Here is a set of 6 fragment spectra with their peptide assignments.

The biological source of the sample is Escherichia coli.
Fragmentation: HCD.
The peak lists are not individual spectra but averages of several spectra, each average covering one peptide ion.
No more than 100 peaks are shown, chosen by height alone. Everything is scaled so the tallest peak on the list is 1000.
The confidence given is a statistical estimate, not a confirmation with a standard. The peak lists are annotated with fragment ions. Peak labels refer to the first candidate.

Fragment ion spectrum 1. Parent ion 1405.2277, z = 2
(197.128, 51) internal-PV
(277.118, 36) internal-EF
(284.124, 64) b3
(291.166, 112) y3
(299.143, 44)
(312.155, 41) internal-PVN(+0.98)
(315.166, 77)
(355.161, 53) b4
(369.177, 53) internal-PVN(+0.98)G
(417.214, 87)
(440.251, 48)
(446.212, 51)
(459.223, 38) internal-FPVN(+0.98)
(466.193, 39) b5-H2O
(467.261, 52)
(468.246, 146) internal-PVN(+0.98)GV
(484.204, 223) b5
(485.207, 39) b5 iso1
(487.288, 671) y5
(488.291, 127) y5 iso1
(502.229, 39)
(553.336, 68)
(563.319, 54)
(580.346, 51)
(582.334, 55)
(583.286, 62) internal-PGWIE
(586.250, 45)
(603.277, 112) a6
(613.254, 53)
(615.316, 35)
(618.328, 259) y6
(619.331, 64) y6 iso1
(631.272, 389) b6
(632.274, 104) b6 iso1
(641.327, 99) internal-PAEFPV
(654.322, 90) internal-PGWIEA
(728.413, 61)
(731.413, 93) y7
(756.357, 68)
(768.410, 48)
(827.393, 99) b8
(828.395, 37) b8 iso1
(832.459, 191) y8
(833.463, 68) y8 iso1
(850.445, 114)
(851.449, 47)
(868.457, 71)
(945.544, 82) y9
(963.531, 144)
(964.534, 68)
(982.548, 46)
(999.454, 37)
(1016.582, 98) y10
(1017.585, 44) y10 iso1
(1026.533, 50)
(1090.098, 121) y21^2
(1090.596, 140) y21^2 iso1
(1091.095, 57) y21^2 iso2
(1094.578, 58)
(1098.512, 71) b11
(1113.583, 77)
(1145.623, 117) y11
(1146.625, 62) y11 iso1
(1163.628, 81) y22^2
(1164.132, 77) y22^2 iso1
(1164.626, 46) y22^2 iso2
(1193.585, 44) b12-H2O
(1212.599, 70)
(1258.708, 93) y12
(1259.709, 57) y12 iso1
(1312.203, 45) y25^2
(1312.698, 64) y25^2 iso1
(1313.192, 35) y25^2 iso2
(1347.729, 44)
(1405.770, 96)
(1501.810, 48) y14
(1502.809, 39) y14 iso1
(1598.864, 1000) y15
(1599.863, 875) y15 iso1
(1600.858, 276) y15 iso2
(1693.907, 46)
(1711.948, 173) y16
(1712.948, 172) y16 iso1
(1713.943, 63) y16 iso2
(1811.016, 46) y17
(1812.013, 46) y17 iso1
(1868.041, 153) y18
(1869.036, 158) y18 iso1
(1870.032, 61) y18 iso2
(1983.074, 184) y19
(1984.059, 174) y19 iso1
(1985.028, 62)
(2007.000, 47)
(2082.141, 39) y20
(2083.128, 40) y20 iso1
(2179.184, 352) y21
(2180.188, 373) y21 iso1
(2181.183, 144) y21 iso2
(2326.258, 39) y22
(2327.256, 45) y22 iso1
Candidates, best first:
* GEPAEFPVN(+0.98)GVIPGWIEALTLMPVGSK | confident
Bond coverage: 21 of 26
Protein: FKBP-type 22 kDa peptidyl-prolyl cis-trans isomerase (fklB, P0A9L3)

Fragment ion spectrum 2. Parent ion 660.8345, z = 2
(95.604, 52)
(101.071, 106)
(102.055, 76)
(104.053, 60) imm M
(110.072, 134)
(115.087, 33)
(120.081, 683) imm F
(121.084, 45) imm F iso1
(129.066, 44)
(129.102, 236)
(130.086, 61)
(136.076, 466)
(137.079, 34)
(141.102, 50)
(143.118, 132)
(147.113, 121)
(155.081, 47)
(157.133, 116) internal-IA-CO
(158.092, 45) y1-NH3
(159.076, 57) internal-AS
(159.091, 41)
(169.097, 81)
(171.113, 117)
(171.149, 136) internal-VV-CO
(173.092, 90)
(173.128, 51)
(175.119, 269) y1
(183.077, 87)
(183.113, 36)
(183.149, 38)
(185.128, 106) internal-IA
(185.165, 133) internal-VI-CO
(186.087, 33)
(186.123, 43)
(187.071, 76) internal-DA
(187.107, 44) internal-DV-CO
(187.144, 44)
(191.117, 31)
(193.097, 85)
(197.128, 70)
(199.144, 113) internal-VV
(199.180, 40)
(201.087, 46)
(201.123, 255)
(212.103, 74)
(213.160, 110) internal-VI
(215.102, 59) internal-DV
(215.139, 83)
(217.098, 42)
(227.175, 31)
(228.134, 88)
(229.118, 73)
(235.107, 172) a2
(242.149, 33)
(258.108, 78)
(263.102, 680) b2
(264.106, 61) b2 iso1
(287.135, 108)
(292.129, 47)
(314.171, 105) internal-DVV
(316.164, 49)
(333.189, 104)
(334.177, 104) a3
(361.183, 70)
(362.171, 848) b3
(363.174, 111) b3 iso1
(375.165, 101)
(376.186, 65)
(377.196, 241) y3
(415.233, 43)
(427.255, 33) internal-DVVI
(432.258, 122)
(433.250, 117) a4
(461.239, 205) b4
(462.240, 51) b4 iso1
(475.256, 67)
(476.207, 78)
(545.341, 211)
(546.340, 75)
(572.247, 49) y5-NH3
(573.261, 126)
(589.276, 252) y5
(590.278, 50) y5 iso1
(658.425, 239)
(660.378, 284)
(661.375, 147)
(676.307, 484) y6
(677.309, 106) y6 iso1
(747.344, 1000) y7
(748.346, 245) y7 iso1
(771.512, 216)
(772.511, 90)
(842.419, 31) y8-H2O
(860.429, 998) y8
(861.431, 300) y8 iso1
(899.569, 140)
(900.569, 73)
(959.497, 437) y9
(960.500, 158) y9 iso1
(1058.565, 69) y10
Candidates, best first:
* FDVVIASPDAMR | confident
Bond coverage: 8 of 11
Protein: Large ribosomal subunit protein uL1 (rplA, P0A7L0)

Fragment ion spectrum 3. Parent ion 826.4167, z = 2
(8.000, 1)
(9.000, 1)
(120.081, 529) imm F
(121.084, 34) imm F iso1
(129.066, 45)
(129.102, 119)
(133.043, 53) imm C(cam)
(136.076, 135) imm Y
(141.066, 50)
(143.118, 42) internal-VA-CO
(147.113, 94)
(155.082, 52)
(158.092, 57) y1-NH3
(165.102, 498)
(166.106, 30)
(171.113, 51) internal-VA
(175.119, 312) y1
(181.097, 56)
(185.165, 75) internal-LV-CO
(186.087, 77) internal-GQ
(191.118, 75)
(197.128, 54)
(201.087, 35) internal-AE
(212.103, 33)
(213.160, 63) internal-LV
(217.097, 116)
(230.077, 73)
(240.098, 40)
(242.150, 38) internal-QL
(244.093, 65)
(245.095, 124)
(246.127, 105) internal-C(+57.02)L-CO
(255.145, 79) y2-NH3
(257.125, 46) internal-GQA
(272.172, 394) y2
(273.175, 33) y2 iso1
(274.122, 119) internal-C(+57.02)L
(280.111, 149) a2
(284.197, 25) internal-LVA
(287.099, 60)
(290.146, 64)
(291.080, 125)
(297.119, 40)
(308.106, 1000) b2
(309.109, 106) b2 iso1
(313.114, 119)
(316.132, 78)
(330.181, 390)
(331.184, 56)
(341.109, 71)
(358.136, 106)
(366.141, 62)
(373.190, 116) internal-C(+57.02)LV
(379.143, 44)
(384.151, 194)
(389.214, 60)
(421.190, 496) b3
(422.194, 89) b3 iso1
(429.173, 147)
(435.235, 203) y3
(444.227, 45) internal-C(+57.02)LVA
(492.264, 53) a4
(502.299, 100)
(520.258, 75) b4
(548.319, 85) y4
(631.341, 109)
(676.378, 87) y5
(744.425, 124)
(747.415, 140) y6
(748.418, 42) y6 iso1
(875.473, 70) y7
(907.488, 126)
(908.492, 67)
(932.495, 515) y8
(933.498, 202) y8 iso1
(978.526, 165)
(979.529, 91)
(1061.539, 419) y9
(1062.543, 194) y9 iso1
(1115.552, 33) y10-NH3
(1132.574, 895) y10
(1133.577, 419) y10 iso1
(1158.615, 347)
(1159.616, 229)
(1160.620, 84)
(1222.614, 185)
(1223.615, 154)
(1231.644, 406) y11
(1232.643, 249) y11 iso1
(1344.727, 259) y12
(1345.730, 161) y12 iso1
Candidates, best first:
* FC(+57.02)LVAEGQAQLYPR | confident
Bond coverage: 12 of 13
Protein: 3'(2'),5'-bisphosphate nucleotidase CysQ (cysQ, P22255)

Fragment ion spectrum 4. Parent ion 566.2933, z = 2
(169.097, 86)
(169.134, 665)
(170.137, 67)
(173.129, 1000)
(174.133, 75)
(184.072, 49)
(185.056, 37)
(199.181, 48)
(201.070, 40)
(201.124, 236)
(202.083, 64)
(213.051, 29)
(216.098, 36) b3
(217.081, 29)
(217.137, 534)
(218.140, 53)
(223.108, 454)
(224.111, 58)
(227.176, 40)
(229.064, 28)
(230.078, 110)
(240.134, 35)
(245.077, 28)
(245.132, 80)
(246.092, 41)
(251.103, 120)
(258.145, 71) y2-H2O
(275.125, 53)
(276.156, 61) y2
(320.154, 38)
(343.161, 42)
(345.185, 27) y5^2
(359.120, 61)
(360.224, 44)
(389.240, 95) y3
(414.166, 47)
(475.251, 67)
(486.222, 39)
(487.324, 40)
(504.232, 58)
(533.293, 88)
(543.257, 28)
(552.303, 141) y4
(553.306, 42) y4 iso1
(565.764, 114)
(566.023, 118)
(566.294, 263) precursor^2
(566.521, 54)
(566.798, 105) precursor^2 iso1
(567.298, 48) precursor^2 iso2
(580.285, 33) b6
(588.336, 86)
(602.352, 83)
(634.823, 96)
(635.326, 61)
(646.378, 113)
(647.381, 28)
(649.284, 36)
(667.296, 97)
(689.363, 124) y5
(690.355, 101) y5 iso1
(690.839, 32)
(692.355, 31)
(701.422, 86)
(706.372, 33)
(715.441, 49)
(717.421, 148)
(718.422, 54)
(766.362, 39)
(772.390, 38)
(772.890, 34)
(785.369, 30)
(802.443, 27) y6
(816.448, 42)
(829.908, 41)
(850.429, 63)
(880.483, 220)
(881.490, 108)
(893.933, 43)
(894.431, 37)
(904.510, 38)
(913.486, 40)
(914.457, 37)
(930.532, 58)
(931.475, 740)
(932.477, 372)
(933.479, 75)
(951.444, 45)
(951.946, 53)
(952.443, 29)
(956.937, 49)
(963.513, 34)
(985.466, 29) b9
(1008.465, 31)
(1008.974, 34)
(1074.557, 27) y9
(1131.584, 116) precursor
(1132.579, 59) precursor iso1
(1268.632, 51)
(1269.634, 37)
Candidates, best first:
* GGTNIHYLEK | probable
Bond coverage: 8 of 9
Protein: Biotin carboxylase (accC, P24182)

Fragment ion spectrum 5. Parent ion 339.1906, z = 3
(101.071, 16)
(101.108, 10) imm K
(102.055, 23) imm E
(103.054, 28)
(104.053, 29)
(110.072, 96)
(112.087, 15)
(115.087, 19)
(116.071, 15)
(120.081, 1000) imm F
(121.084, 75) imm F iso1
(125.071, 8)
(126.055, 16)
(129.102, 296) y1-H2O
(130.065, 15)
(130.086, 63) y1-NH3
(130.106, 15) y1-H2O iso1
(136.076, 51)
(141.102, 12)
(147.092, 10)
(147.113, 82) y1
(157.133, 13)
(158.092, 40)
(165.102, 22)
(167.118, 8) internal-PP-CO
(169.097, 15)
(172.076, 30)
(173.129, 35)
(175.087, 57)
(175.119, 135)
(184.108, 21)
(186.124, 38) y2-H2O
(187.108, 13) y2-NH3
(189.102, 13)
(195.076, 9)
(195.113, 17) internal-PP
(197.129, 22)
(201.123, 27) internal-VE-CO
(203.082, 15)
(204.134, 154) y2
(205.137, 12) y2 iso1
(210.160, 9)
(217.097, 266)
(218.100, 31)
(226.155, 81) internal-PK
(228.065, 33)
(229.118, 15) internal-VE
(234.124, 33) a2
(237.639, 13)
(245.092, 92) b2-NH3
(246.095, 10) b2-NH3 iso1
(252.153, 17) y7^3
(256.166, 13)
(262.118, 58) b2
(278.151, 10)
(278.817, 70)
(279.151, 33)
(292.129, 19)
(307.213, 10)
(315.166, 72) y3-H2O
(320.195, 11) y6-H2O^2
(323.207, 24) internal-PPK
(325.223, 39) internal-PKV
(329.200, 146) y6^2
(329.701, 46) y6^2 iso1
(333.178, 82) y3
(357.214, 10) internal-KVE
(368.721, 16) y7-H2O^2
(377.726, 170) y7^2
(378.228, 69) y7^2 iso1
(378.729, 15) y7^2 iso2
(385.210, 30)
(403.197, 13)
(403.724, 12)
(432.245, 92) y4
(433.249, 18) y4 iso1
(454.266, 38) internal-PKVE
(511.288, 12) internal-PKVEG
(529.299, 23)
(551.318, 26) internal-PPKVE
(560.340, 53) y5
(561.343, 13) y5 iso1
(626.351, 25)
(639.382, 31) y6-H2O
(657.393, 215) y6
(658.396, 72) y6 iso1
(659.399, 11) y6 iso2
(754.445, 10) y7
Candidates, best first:
* FNPPKVEGK | confident
Bond coverage: 7 of 8
Protein: Adenylate kinase (adk, P69441)

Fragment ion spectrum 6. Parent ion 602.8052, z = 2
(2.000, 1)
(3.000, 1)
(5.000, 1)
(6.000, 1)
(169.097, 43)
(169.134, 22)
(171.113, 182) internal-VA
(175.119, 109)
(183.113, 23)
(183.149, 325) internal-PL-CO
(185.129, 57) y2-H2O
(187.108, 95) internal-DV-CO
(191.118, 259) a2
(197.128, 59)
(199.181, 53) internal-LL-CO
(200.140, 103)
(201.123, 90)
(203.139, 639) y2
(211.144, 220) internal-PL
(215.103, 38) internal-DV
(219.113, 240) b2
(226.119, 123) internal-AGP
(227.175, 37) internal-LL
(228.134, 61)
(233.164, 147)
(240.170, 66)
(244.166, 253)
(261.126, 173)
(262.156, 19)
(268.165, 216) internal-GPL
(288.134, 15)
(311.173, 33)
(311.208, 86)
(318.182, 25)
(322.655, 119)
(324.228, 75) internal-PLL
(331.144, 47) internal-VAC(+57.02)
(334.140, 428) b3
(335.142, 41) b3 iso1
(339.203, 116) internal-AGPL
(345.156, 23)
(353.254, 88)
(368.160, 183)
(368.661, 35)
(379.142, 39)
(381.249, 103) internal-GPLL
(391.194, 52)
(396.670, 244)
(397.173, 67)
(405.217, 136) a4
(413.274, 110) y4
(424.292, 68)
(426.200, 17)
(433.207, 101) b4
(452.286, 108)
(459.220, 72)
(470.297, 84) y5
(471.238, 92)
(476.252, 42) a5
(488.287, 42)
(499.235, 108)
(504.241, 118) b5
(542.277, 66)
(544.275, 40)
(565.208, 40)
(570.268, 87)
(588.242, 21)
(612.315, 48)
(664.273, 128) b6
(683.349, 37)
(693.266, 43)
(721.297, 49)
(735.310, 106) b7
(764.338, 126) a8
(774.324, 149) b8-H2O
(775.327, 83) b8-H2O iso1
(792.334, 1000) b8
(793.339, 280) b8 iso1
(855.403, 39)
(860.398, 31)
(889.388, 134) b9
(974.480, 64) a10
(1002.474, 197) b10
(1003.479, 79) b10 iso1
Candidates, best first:
* FADVAC(+57.02)AGPLLA | confident
Bond coverage: 9 of 11
Protein: Phosphoglycerate kinase (pgk, P0A799)